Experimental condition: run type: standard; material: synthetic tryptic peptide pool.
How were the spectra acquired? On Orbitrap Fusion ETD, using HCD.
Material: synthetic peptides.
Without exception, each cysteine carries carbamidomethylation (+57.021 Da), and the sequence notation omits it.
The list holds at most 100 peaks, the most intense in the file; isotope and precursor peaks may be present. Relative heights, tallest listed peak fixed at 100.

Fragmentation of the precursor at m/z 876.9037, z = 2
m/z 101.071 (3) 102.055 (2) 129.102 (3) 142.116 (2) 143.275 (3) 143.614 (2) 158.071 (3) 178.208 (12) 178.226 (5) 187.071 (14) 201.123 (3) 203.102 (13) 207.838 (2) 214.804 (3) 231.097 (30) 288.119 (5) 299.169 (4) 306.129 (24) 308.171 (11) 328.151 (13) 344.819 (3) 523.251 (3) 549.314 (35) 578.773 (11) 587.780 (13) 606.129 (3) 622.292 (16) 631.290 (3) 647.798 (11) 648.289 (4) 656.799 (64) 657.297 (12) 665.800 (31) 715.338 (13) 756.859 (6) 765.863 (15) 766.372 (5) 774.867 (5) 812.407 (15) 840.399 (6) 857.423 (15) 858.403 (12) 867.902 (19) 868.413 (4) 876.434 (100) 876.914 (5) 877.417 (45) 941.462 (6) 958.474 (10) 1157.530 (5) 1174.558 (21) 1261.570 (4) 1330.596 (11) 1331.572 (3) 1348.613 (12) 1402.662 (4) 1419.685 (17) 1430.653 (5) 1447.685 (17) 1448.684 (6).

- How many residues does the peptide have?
  Peptide length = 16 residues.

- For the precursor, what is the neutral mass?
  Result 1751.793 Da; calc: (m/z − 1.00728) × 2.

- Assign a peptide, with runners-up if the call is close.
  QGICRLETSESSVTEG [confident, 99%]

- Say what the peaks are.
  a1 = 101.071; imm(E) = 102.055; y2-H2O = 187.071; internal VT = 201.123; internal ET-CO = 203.102; internal ET = 231.097; y3-H2O = 288.119; b3 = 299.169; y3 = 306.129; b9^2+ = 523.251; b10-H2O^2+ = 578.773; b10^2+ = 587.780; b11-H2O^2+ = 622.292; b11^2+ = 631.290; y12^2+ = 647.798; y12^2+ isotope = 648.289; b12-H2O^2+ = 665.800; b13-H2O^2+ = 715.338; b14-H2O^2+ = 765.863; b14-H2O^2+ isotope = 766.372; b14^2+ = 774.867; b7-NH3 = 840.399; b7 = 857.423; p-H2O^2+ = 867.902; p-H2O^2+ isotope = 868.413; p^2+ = 876.914; b8-NH3 = 941.462; b8 = 958.474; b10-NH3 = 1157.530; b10 = 1174.558; b11 = 1261.570; b12-H2O = 1330.596; b12-NH3 = 1331.572; b12 = 1348.613; a13 = 1419.685; b13-NH3 = 1430.653; b13 = 1447.685; b13 isotope = 1448.684

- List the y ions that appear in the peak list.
  y3 and y12.